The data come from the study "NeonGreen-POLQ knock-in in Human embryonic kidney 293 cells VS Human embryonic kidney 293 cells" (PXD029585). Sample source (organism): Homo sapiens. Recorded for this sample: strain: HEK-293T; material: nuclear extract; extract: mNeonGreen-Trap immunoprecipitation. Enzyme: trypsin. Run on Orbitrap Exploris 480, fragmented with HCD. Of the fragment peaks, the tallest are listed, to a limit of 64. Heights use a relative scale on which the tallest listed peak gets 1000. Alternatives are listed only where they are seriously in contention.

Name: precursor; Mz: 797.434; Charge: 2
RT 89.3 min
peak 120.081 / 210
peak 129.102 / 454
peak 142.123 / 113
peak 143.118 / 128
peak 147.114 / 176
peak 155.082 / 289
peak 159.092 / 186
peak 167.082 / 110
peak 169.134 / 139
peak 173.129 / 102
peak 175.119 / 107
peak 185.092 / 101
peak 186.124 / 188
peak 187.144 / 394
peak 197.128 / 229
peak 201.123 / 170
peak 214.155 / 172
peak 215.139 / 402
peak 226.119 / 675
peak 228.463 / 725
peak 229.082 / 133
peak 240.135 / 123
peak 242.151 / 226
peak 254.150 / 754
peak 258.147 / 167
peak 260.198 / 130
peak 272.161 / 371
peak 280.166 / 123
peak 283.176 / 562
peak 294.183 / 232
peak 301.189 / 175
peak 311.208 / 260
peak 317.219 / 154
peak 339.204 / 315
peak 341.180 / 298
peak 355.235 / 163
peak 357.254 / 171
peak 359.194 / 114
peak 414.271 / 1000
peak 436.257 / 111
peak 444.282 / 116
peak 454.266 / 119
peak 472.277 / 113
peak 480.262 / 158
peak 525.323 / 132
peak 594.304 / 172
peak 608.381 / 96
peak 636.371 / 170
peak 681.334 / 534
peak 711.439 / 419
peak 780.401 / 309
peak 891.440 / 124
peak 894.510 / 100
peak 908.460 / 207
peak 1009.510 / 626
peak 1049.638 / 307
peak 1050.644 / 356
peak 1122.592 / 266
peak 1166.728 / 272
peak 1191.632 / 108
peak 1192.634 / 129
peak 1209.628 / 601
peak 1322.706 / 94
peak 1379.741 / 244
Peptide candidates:
1. ITGLSLTQVSNWFK - 0.50
2. LTGLSLTQVSNWFK - 0.50
Mass alone cannot separate the I and L versions.
Observed mass: 1592.853 Da
Peak annotations for the leading candidate: 120.081 is F immonium, 129.102 is y1-H2O, 147.114 is y1, 159.092 is W immonium, 173.129 is internal-LS-CO, 187.144 is a2, 197.128 is b2-H2O, 201.123 is internal-LS, 215.139 is b2, 240.135 is internal-GLS-H2O, 254.150 is b3-H2O, 258.147 is internal-GLS, 272.161 is b3, 294.183 is y2, 359.194 is internal-TGLS, 444.282 is a5, 454.266 is b5-H2O, 472.277 is b5, 480.262 is y3, 594.304 is y4, 681.334 is y5, 780.401 is y6, 891.440 is y7-NH3, 908.460 is y7, 1009.510 is y8, 1122.592 is y9, 1191.632 is y10-H2O, 1192.634 is y10-H2O 13C, 1209.628 is y10, 1322.706 is y11, 1379.741 is y12